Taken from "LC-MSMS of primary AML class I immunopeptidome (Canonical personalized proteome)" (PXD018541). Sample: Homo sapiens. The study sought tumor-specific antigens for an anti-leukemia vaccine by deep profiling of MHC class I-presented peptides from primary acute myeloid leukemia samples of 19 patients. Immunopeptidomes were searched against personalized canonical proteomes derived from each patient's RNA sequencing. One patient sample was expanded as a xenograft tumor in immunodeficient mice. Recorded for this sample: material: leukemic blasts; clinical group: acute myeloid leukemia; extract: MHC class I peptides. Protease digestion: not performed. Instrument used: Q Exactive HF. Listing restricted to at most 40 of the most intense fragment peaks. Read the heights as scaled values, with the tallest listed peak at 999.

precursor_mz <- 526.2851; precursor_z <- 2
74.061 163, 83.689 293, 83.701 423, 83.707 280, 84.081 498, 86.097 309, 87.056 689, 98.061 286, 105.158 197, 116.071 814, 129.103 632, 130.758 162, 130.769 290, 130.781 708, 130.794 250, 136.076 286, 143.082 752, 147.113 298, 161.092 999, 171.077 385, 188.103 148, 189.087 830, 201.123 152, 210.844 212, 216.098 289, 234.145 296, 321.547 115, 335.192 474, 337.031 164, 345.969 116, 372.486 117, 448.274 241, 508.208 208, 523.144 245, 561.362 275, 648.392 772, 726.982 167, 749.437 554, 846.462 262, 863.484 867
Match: STNTSLLTSK 99%
PTMs: none
Calculated mass: 1050.5557 Da
Error: -0.1 ppm
Bond coverage: 8 of 9
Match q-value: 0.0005
Source protein: CDKN2A-interacting protein (CDKN2AIP, Q9NXV6)
Protein positions: 352-361
Species: Homo sapiens
Observed mass: 1050.556 Da
Stretches of unproven order: S1-T2
What each peak is:
y1 147.113
y2 234.145
y3 335.192
y4 448.274
y5 561.362
y6 648.392
y7 749.437
y8 863.484
b2 189.087
y1-18 129.103
y8-17 846.462
b2-18 171.077
a2 161.092
internal TN-28 188.103
internal SL 201.123
internal TN 216.098
imm T 74.061
imm K-17 84.081
imm L/I 86.097
imm N 87.056